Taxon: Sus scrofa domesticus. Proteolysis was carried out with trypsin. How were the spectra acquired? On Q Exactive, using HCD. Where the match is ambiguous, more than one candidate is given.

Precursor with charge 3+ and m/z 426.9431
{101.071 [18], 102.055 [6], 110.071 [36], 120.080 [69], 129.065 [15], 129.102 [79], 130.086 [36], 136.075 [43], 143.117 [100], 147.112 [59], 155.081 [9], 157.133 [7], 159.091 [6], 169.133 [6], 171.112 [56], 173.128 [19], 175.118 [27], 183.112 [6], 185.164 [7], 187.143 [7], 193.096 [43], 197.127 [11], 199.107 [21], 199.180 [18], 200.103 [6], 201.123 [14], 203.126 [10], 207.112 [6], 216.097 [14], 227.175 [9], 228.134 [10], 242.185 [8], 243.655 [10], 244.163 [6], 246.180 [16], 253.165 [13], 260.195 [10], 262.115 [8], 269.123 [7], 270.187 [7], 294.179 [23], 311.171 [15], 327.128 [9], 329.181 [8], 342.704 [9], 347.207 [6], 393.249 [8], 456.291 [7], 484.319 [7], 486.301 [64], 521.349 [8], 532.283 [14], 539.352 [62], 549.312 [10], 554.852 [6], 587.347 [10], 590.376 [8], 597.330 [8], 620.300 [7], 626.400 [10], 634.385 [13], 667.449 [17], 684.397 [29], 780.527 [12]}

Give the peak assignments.
ion	m/z
y1 +K	147.112
y2 +V	246.180
y3++ +V	173.128
y5 +PP	539.352
y6 +K	667.449
y7 +L	780.527
y11++	554.852
y12++ +A	590.376
b2 +VA	171.112
b3 +G	228.134
y1-H2O	129.102
y1-NH3	130.086
a2	143.117
internal-AGA	200.103
internal-GAS	216.097
internal-PPV	294.179
internal-GASL	329.181
internal-PPVV	393.249

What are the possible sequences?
{"VAGASLLKPPVVK": "99%"}

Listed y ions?
y1, y2, y3, y5, y6, y7, y11 and y12.

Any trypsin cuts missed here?
Zero missed sites.